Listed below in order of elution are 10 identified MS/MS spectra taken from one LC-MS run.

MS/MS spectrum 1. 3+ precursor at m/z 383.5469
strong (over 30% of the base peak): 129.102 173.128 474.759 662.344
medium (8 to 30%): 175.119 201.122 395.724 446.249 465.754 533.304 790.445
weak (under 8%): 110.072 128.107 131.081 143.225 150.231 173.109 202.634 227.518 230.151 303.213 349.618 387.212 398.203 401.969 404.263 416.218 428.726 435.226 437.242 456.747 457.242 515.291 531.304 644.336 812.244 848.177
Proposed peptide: SIGTKEETKR (confident, 99%)
Fragment matches: a(2) 173.128, y(1) 175.119, b(2) 201.122, y(3)²⁺ 202.634, a(3) 230.151, y(2) 303.213, y(6)-NH3²⁺ 387.212, y(6)²⁺ 395.724, y(3) 404.263, y(7)-H2O²⁺ 437.242, y(7)²⁺ 446.249, y(8)-H2O²⁺ 465.754, y(8)²⁺ 474.759, y(4)-H2O 515.291, y(9)²⁺ 531.304, y(4) 533.304, y(5)-H2O 644.336, y(5) 662.344, y(6) 790.445

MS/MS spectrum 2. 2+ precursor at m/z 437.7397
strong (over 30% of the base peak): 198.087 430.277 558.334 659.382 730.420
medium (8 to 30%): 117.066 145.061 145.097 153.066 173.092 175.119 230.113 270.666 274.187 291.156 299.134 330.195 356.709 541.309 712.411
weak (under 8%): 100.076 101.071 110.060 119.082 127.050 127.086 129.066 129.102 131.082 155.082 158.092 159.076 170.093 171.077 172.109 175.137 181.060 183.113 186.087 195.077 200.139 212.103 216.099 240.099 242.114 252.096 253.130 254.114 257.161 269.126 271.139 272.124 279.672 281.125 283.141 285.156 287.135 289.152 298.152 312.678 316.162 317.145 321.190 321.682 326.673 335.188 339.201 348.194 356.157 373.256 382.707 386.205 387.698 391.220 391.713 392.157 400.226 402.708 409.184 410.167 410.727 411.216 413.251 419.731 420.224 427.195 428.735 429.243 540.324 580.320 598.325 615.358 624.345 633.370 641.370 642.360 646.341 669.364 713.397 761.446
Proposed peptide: GSATQGVVR (confident, 99%)
Fragment matches: imm. Q 101.071, a(2) 117.066, b(2)-H2O 127.050, internal SA-CO 131.082, b(2) 145.061, internal AT-CO 145.097, internal AT-H2O 155.082, y(1)-NH3 158.092, internal SA 159.076, internal AT 173.092, y(1) 175.119, internal QG 186.087, b(3)-H2O 198.087, internal TQ-H2O 212.103, b(3) 216.099, internal TQ 230.113, y(2)-NH3 257.161, internal TQG-H2O 269.126, y(2) 274.187, y(5)²⁺ 279.672, internal QGV 285.156, internal TQG 287.135, a(4) 289.152, b(4)-H2O 299.134, b(4) 317.145, y(6)-H2O²⁺ 321.190, y(6)-NH3²⁺ 321.682, y(6)²⁺ 330.195, y(7)-H2O²⁺ 356.709, y(3) 373.256, internal TQGV 386.205, y(8)-H2O²⁺ 400.226, y(4)-NH3 413.251, b(5)-H2O 427.195, prec-H2O²⁺ 428.735, y(4) 430.277, y(5)-NH3 541.309, y(5) 558.334, y(6)-H2O 641.370, y(6)-NH3 642.360, y(6) 659.382, y(7)-H2O 712.411, y(7)-NH3 713.397, y(7) 730.420

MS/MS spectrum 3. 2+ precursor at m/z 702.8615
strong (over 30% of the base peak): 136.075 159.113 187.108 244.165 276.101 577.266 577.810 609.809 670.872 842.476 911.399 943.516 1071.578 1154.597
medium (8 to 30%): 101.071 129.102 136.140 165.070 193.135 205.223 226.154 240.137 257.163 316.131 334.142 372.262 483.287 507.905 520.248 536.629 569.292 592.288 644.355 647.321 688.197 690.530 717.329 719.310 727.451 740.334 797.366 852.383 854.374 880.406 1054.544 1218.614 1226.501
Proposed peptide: SVM[Oxidation]QTDNLQKPK (confident, 99%)
Fragment matches: imm. Q 101.071, y(1)-H2O 129.102, a(2) 159.113, b(2) 187.108, y(2)-H2O 226.154, y(2) 244.165, internal M[Oxidation]Q 276.101, b(3)-H2O 316.131, b(3) 334.142, y(3) 372.262, y(4)-NH3 483.287, y(10)-CH4SO²⁺ 577.810, y(10)²⁺ 609.809, y(6) 727.451, y(7) 842.476, y(8) 943.516, y(9)-NH3 1054.544, y(9) 1071.578, y(10) 1218.614

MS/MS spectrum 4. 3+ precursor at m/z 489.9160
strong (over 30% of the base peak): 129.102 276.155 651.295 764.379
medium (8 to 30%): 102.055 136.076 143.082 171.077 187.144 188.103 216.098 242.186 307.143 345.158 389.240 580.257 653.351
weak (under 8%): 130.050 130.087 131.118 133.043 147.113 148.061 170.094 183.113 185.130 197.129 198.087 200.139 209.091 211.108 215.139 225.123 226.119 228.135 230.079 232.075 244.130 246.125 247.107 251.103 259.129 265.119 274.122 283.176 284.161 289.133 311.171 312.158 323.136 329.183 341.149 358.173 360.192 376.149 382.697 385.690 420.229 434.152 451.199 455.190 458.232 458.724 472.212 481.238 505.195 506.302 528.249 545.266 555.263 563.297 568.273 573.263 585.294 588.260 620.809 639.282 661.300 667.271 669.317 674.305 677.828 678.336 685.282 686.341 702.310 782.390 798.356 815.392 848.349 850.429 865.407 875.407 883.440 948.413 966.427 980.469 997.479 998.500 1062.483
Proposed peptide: INDKNTEYTLKE (confident, 99%)
Fragment matches: imm. E 102.055, y(1)-H2O 130.050, imm. Y 136.076, y(1) 148.061, a(2) 200.139, b(2)-NH3 211.108, b(2) 228.135, y(2)-NH3 259.129, y(2) 276.155, internal NDK 358.173, y(6)-H2O²⁺ 382.697, y(3) 389.240, internal NDKN 472.212, y(9)²⁺ 563.297, b(5)-NH3 568.273, b(5) 585.294, y(10)²⁺ 620.809, y(5) 653.351, b(6)-NH3 669.317, y(11)²⁺ 677.828, b(6) 686.341, y(6)-H2O 764.379, y(6) 782.390, b(7)-NH3 798.356, b(7) 815.392, y(7) 883.440, y(8)-NH3 980.469, y(8) 997.479, b(9)-NH3 1062.483
Looks chimeric with: NTLAC[Carbamidomethyl]IC[Carbamidomethyl]K, 2+, precursor 490.24. Ions: y(1) 147.113, b(2) 216.098, y(2) 307.143, b(3) 329.183, y(3) 420.229, y(4) 580.257, y(5) 651.295

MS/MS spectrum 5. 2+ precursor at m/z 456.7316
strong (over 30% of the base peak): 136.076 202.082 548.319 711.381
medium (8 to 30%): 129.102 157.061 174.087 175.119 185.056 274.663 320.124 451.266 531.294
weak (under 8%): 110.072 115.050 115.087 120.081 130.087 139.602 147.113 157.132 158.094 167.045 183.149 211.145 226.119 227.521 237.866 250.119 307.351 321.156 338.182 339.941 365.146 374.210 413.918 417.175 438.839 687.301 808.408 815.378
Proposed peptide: SNYPIYR (confident, 99%)
Fragment matches: imm. Y 136.076, y(1)-NH3 158.094, a(2) 174.087, y(1) 175.119, internal PI-CO 183.149, b(2)-NH3 185.056, b(2) 202.082, internal PI 211.145, y(4)²⁺ 274.663, y(2)-NH3 321.156, y(2) 338.182, b(3) 365.146, internal YPI 374.210, y(3) 451.266, y(4)-NH3 531.294, y(4) 548.319, y(5) 711.381

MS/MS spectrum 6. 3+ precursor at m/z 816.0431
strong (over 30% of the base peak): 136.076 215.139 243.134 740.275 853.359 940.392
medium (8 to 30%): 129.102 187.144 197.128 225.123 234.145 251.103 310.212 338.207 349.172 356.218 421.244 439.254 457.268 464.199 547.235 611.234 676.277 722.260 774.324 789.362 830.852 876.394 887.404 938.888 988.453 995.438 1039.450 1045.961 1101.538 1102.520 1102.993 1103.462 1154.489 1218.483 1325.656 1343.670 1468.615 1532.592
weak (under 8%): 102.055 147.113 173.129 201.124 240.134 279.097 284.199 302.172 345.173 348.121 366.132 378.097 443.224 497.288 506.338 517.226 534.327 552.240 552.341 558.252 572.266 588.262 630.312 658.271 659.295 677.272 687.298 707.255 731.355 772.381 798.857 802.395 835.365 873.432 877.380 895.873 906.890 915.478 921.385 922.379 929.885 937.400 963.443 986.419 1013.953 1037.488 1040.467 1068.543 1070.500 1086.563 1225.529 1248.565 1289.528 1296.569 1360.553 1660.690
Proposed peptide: ELLTLSEKGDAADYSLEM[Oxidation]DDSK (confident, 99%)
Fragment matches: a(1) 102.055, y(1)-H2O 129.102, imm. Y 136.076, y(1) 147.113, internal LS-CO 173.129, internal LS 201.124, a(2) 215.139, b(2)-H2O 225.123, y(2) 234.145, b(2) 243.134, internal YS 251.103, internal DY 279.097, internal TLS 302.172, b(3)-H2O 338.207, internal DYS-H2O 348.121, y(3) 349.172, b(3) 356.218, internal DYS 366.132, internal M[Oxidation]DD 378.097, b(4)-H2O 439.254, b(4) 457.268, y(4) 464.199, y(5)-CH4SO 547.235, y(9)²⁺ 552.240, b(5)-H2O 552.341, y(5) 611.234, y(6)-CH4SO 676.277, y(6)-H2O 722.260, y(6) 740.275, y(7)-CH4SO 789.362, y(15)-CH4SO²⁺ 798.857, y(15)²⁺ 830.852, y(7)-H2O 835.365, y(7) 853.359, y(8)-CH4SO 876.394, y(17)-CH4SO²⁺ 906.890, y(8)-H2O 922.379, y(17)-H2O²⁺ 929.885, y(17)²⁺ 938.888, y(8) 940.392, y(18)-H2O²⁺ 986.419, y(18)²⁺ 995.438, y(19)-CH4SO²⁺ 1013.953, y(9)-CH4SO 1039.450, b(19)-H2O²⁺ 1040.467, y(19)²⁺ 1045.961, b(10)-H2O 1068.543, b(10) 1086.563, y(9) 1103.462, y(10)-CH4SO 1154.489, y(10) 1218.483, y(11)-CH4SO 1225.529, y(11) 1289.528, b(13)-H2O 1325.656, b(13) 1343.670, y(12) 1360.553, y(14)-CH4SO 1468.615, y(14) 1532.592, y(15) 1660.690

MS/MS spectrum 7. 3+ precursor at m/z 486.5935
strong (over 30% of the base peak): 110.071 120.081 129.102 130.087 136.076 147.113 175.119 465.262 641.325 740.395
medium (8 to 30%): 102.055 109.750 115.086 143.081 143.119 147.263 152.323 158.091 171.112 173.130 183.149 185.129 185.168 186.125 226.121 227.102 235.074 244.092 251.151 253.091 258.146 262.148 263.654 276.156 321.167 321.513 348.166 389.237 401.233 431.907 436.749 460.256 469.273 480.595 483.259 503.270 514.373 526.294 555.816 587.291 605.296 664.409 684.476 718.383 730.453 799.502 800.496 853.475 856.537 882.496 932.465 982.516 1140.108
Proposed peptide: M[Oxidation]SLKEIVDHLEK (confident, 99%)
Fragment matches: imm. E 102.055, imm. H 110.071, y(1)-H2O 129.102, y(1)-NH3 130.087, y(1) 147.113, b(2) 235.074, internal HL 251.151, internal DH 253.091, y(2)-H2O 258.146, y(4)²⁺ 263.654, y(2) 276.156, y(5)²⁺ 321.167, b(3) 348.166, y(3) 389.237, prec-CH4SO³⁺ 465.262, prec-H2O³⁺ 480.595, y(8)-NH3²⁺ 483.259, y(4) 526.294, y(9)²⁺ 555.816, b(5)-H2O 587.291, b(5) 605.296, y(5) 641.325, b(6) 718.383, y(6) 740.395, y(7) 853.475, b(8) 932.465, y(8) 982.516

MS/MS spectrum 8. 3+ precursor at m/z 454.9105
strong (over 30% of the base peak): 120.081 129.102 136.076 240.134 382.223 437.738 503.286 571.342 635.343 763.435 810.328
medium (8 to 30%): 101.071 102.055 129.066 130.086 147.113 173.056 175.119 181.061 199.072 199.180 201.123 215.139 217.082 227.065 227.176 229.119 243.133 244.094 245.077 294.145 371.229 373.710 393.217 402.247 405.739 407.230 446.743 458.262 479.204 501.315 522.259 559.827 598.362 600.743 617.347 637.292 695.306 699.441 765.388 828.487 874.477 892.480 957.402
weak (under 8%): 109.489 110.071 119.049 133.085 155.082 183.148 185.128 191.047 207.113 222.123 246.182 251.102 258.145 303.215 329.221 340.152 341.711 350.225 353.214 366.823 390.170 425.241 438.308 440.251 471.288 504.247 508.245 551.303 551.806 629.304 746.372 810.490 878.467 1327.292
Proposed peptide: EDLIEKLEM[Oxidation]VK (confident, 99%)
Fragment matches: a(1) 102.055, y(1)-H2O 129.102, y(1)-NH3 130.086, y(1) 147.113, a(2) 217.082, b(2)-H2O 227.065, b(2) 245.077, y(2) 246.182, y(3)-CH4SO 329.221, b(3)-H2O 340.152, y(6)-CH4SO²⁺ 350.225, internal IEK 371.229, y(6)-NH3²⁺ 373.710, y(6)²⁺ 382.223, internal LEM[Oxidation] 390.170, y(3) 393.217, y(7)-H2O²⁺ 437.738, y(7)²⁺ 446.743, y(4)-CH4SO 458.262, y(8)-CH4SO²⁺ 471.288, y(8)²⁺ 503.286, y(4)-H2O 504.247, y(4) 522.259, y(9)²⁺ 559.827, y(5)-CH4SO 571.342, y(10)²⁺ 617.347, y(5) 635.343, y(6)-CH4SO 699.441, y(6) 763.435, y(7)-CH4SO 828.487, y(7)-H2O 874.477, y(7) 892.480

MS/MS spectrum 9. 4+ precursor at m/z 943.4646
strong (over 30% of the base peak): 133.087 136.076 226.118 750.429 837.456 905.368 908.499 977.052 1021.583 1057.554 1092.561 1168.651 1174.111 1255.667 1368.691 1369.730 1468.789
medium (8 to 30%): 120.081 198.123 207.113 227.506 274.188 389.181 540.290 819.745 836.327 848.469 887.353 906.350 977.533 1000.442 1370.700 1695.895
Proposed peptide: NADM[Oxidation]SSTLSLPQYYAC[Carbamidomethyl]GVTGGIVNSFLASPIEHVR (fairly confident, 90%)
Fragment matches: imm. F 120.081, imm. Y 136.076, internal PQ-CO 198.123, internal PQ 226.118, y(2) 274.188, internal PQY 389.181, y(4) 540.290, y(6) 750.429, y(7) 837.456, y(16)²⁺ 848.469, b(9)-H2O 905.368, b(9)-NH3 906.350, y(8) 908.499, y(9) 1021.583, y(21)²⁺ 1092.561, y(10) 1168.651, y(22)²⁺ 1174.111, y(11) 1255.667, y(12) 1369.730, y(13) 1468.789, y(16) 1695.895

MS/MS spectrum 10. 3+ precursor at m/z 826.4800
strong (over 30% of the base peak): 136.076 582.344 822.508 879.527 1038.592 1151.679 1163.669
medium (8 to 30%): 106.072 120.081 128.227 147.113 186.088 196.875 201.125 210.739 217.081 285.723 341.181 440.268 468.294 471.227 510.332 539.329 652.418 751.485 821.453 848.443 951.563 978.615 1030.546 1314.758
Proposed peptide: LPTVVLNAAVNAYISEAVLAHIAK (fairly confident, 90%)
Fragment matches: imm. Y 136.076, y(1) 147.113, internal NA 186.088, y(2)-NH3 201.125, internal SE 217.081, y(4) 468.294, b(5) 510.332, y(5) 539.329, y(6) 652.418, y(7) 751.485, y(8) 822.508, b(9) 879.527, y(9) 951.563, b(10) 978.615, y(10) 1038.592, y(11) 1151.679, b(12) 1163.669, y(12) 1314.758

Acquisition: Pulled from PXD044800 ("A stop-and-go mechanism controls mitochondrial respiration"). The sample originates from Saccharomyces cerevisiae. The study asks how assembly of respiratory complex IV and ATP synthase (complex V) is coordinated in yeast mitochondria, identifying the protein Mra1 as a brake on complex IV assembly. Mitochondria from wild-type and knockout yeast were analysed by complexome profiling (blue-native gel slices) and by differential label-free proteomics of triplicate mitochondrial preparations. Experimental condition: material: mitochondria. For digestion, trypsin was used. Mass spectrometer: Orbitrap Exploris 480.